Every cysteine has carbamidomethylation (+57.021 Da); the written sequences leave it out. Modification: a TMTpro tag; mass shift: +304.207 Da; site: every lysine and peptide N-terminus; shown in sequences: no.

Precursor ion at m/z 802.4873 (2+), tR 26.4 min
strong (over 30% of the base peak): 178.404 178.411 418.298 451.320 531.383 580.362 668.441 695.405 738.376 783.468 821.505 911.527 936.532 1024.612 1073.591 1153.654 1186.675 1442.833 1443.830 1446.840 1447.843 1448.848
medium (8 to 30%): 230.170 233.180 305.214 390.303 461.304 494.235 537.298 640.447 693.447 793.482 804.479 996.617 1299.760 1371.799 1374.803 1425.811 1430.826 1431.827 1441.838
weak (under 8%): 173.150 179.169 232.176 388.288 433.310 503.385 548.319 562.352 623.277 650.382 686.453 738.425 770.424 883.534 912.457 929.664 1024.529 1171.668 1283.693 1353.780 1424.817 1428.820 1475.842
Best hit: LLHDQIEK (firm)
Elemental formula: C60[13C]14H124N14[15N]4O20; Source protein: Nucleoprotein TPR (TPR, P12270); Location: 1158-1165; Neutral mass: 1602.960 Da
Annotated peaks: intact tag at 305.21; a(1) at 390.30; b(1) at 418.30; y(1)-H2O at 433.31; y(1) at 451.32; internal LHDQ at 494.24; a(2) at 503.39; b(2) at 531.38; y(6)++ at 537.30; y(2)-H2O at 562.35; y(2) at 580.36; a(3) at 640.45; b(3) at 668.44; y(3) at 693.45; b(4) at 783.47; precursor-H2O++ at 793.48; y(4)-NH3 at 804.48; y(4) at 821.51; a(5) at 883.53; b(5) at 911.53; y(5) at 936.53; a(6) at 996.62; b(6) at 1024.61; y(6) at 1073.59; b(7) at 1153.65; y(7) at 1186.68

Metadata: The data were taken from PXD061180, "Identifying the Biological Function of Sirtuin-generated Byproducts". Organism(s): Homo sapiens. Recorded for this sample: strain: HCT116; material: cell lysate; extract: soluble fraction after 48-58 °C heat gradient; multiplexed treatments: water control, O-acetyl-ADP-ribose, ADP-ribose, nicotinamide, NAD, AMP (1 mM each). Protease for the digest: trypsin. For these measurements the instrument was Orbitrap Fusion Lumos and fragmentation was done by HCD.